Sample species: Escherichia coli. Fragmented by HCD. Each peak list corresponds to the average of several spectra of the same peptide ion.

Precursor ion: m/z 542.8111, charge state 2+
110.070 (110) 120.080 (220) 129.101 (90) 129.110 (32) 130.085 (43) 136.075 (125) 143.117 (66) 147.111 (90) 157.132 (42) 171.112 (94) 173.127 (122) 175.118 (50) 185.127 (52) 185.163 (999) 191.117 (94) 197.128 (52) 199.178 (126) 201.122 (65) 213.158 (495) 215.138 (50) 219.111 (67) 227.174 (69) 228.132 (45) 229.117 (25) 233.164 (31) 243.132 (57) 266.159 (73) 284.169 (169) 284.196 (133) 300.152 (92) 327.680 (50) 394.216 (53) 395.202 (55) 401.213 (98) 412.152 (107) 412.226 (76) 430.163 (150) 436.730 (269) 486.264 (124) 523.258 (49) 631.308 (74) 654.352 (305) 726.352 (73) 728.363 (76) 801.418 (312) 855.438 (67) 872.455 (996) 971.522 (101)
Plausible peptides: {"LVAFLEQHK": "99%"}
Formula: C51H81N13O13
Calculated mass: 1083.6077 Da
Bonds covered: 7 of 8
Order not shown by the fragments: L5-E6
Annotation:
Imm-H: 110.070
Imm-F: 120.080
y1-H2O+: 129.101
y1-NH3+: 130.085
internal VA-CO: 143.117
y1+: 147.111
internal VA: 171.112
a2+: 185.163
internal AF-CO: 191.117
b2+: 213.158
internal LE-CO: 215.138
internal AF: 219.111
internal LE: 243.132
y2-H2O+: 266.159
y2+: 284.169
b3+: 284.196
y5++: 327.680
y3-H2O+: 394.216
y3-NH3+: 395.202
y6++: 401.213
y3+: 412.226
y7++: 436.730
y8++: 486.264
y4-H2O+: 523.258
y5+: 654.352
y6+: 801.418
y7+: 872.455
y8+: 971.522